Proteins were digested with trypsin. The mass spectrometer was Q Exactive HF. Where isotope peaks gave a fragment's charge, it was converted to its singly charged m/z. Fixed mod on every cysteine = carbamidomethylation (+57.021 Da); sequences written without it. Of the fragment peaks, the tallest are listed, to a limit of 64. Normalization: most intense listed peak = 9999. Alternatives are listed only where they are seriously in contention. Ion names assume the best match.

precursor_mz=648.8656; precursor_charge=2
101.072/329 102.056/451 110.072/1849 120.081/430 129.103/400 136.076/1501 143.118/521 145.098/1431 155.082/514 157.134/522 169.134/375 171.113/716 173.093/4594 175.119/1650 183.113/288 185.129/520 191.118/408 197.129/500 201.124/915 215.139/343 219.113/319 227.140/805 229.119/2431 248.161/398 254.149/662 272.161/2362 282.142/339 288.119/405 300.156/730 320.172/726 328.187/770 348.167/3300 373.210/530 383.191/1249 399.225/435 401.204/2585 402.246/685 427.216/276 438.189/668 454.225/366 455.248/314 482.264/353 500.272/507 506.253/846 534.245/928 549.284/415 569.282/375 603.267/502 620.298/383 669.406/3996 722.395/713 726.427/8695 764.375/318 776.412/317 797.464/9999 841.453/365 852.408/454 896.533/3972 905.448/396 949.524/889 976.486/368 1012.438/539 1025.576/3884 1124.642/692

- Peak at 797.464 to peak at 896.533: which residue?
  A gap of 99.069 fits valine (V), residue mass 99.068.

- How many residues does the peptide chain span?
  14 residues long.

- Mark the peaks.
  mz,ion
175.119,y_1 +R
402.246,y_4 +GAV
669.406,y_7 +PGL
726.427,y_8 +G
797.464,y_9 +A
896.533,y_10 +V
1025.576,y_11 +E
1124.642,y_12 +V
173.093,b_2 +TA
272.161,b_3 +V
401.204,b_4 +E
500.272,b_5 +V
155.082,b_2-H2O
254.149,b_3-H2O
383.191,b_4-H2O
482.264,b_5-H2O
145.098,a_2
373.210,a_4
143.118,AV-CO internal
171.113,AV internal
201.124,VE-CO internal
229.119,VE internal
300.156,AVE internal
328.187,VEV internal
399.225,AVEV internal
102.056,imm(E)

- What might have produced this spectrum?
  TAVEVAGPGLGAVR
Estimated probability: 0.99

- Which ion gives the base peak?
  m/z: 797.464 | Ion: y_9 | Description: the last 9 residues (AGPGLGAVR), charge 1+

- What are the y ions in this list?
  y1, y4, y7, y8, y9, y10, y11 and y12.